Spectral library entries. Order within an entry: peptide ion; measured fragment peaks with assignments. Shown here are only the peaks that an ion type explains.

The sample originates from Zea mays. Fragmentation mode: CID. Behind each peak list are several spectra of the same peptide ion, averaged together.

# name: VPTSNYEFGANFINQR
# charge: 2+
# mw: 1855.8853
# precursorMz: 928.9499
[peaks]
298.170 (13) b3, 303.171 (14) y2, 385.203 (14) b4, 400.178 (14) int. PTSN, 417.215 (36) y3, 499.243 (23) b5, 530.299 (23) y4, 662.304 (41) b6,
677.361 (25) y5, 692.278 (19) int. PTSNYE, 774.324 (12) b7-NH3, 791.345 (51) b7, 791.409 (27) y6, 862.439 (12) y7, 879.404 (60) y15++, 919.462 (59) y8,
919.926 (35) prec-H2O++, 920.431 (100) prec-NH3++, 938.412 (31) b8, 995.432 (10) b9, 1066.530 (44) y9, 1195.569 (32) y10
$$$$
Reliability: confident, 99%

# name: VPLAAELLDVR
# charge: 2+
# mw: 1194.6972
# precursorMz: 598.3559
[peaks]
274.181 (24) y2, 282.177 (15) int. PLA, 353.252 (7) a4, 381.248 (7) b4, 452.281 (7) b5, 482.249 (5) int. PLAAE, 548.815 (48) y10++, 581.316 (3) b6,
595.343 (4) int. PLAAEL, 615.371 (29) y5, 694.401 (6) b7, 744.413 (33) y6, 815.451 (50) y7, 886.486 (100) y8, 922.511 (14) b9, 999.569 (46) y9,
1096.625 (14) y10
$$$$
Reliability: confident, 99%

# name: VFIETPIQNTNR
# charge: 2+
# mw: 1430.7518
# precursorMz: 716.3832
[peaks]
219.145 (7) a2, 243.129 (4) int. IE, 247.139 (13) b2, 344.176 (4) int. IET, 360.221 (10) b3, 390.197 (6) int. FIE, 421.720 (5) y7++, 461.268 (5) a4,
472.244 (7) y8++, 489.262 (14) b4, 491.242 (5) int. FIET, 504.244 (8) y4, 562.314 (5) a5, 572.297 (8) b5-H2O, 584.301 (5) y10-H2O++, 584.801 (6) y10-H2O++ M+1,
590.309 (15) b5, 593.305 (8) y10++, 632.301 (11) y5, 657.836 (3) y11-H2O++, 666.840 (6) y11++, 707.366 (11) prec-H2O++, 745.384 (7) y6, 825.407 (5) y7-NH3,
842.436 (100) y7, 943.482 (44) y8, 1054.509 (5) y9-H2O, 1072.523 (37) y9, 1185.605 (17) y10
$$$$
Reliability: confident, 99%